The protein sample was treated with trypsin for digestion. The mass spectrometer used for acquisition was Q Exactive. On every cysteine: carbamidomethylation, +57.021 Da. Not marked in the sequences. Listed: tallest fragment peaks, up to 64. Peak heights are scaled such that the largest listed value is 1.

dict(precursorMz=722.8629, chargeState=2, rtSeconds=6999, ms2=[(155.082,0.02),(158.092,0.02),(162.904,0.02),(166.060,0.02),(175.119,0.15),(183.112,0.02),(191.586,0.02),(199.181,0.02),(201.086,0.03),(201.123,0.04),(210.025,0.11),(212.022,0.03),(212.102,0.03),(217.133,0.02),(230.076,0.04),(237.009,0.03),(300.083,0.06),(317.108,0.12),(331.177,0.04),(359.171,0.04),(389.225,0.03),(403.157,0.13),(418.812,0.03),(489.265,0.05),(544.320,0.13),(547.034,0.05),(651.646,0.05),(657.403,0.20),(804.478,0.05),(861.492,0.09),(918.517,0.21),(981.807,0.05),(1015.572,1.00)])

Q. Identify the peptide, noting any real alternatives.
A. [Acetyl]-ASNDPGGFLQQLR
Estimated probability: 99%

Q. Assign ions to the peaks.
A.
ion	m/z
y1	175.119
y4	544.320
y5	657.403
y6	804.478
y7	861.492
y8	918.517
y9	1015.572
b2	201.086
y1-NH3	158.092
internal-PG	155.082
internal-PGG	212.102
internal-ND	230.076
internal-SND	317.108
internal-PGGF	359.171